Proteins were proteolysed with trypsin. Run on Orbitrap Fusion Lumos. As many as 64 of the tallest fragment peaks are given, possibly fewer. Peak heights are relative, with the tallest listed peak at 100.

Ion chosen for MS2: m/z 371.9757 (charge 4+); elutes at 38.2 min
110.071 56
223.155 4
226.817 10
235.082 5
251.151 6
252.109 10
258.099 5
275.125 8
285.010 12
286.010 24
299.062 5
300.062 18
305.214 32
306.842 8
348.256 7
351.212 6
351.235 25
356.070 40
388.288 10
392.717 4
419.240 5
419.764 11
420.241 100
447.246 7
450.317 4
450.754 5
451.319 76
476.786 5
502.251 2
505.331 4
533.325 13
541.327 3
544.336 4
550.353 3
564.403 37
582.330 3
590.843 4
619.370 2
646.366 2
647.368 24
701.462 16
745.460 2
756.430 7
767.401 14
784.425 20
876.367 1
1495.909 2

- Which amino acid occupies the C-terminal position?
  Lysine, symbol K.

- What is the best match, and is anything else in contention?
  - [+304.2071]-DLNHHLK[+304.2071]	firm

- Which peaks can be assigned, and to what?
  b(1) 420.241, y(1) 451.319, Imm-H 110.071, y(2) 564.403, whole tag 305.214, y(3)++ 351.235, b(3) 647.368, b(4) 784.425, y(3) 701.462, b(4)-NH3 767.401, b(2) 533.325, y(4)++ 419.764, NH internal 252.109, HH internal 275.125, a(4) 756.430, HL internal 251.151, y(5)++ 476.786, b(4)++ 392.717, HL-CO internal 223.155, a(2) 505.331, LNHH internal 502.251, a(3) 619.370